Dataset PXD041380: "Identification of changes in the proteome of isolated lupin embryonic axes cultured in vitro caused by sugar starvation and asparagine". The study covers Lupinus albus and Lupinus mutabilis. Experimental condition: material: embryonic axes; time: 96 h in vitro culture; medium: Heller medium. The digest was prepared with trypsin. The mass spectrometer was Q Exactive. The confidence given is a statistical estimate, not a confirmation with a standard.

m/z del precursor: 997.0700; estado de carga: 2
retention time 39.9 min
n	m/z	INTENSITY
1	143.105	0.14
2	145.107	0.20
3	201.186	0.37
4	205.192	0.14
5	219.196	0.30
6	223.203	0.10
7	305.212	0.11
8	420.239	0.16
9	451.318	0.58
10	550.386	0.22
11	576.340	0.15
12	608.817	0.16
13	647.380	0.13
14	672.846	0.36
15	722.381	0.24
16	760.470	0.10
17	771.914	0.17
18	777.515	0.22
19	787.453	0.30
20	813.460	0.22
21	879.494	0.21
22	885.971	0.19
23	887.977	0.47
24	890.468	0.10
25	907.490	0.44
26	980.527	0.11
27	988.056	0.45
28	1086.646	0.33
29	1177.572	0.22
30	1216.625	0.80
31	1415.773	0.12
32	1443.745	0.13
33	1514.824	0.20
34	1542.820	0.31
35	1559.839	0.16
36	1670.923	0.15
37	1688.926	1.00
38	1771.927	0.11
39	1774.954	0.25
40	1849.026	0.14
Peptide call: (+304.21)-DRAPYPPDQVVK(+304.21)
Probability: 0.99
Mods: an iTRAQ 8-plex tag on the N-terminus and an iTRAQ 8-plex tag on K12 | Monoisotopic mass: 1992.1254 Da | Error: +0.0 ppm | Intensity explained: 56% | Backbone bonds with an ion: 8 of 11 | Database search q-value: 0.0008 | Residues the ladder does not order: P4-Y5, P6-D8
Assignments:
1216.63	b8+
451.32	y1+
988.06	prec-H2O++
907.49	b5+
672.85	b9++
1086.65	y7+
1542.82	b11+
787.45	y11++
722.38	b10++
777.52	y4+
550.39	y2+
879.49	a5+
1514.82	a11+
771.91	b11++
608.82	b8++
420.24	b1+
576.34	b2+
1443.75	b10+
647.38	b3+
305.21	cleaved tag
890.47	b5-NH3+